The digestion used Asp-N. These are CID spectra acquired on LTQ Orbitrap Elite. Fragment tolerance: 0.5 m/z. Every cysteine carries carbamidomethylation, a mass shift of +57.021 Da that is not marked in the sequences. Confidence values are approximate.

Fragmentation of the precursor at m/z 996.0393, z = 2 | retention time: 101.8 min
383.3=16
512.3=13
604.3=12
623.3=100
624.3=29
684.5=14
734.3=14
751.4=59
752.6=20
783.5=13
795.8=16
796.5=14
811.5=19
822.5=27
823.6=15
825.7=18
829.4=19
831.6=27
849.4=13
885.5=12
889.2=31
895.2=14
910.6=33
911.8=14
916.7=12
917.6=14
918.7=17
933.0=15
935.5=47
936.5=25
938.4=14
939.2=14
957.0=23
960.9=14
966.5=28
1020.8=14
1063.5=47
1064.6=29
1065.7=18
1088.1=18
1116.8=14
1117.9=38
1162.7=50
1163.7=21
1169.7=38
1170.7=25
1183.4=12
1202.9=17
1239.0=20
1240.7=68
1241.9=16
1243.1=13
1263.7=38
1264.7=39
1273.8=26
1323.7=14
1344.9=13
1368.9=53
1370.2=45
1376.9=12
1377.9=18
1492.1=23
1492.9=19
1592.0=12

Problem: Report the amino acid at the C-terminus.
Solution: E, glutamate.

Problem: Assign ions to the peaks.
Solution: 623.3 -> y5, 751.4 -> y6 +K, 822.5 -> y7 +A, 935.5 -> y8 +L, 1063.5 -> y9 +K, 1162.7 -> y10 +V, 1263.7 -> y11 +T, 1376.9 -> y12 +L, 889.2 -> y16(2+), 829.4 -> b8, 1169.7 -> b11 +VKL, 1240.7 -> b12 +A, 1368.9 -> b13 +K, 734.3 -> y6-NH3, 917.6 -> y8-H2O, 383.3 -> b4-H2O, 910.6 -> b9-H2O, 624.3 -> y5 M+1, 752.6 -> y6 M+1, 823.6 -> y7 M+1, 911.8 -> b9-H2O M+1, 936.5 -> y8 M+1, 1064.6 -> y9 M+1, 1163.7 -> y10 M+1, 1170.7 -> b11 M+1

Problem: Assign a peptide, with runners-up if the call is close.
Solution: DVSVVDLTVKLAKPTNYE [confident]

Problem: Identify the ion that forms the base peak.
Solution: It is y5 at m/z 623.3: the last 5 residues (PTNYE), charge 1+.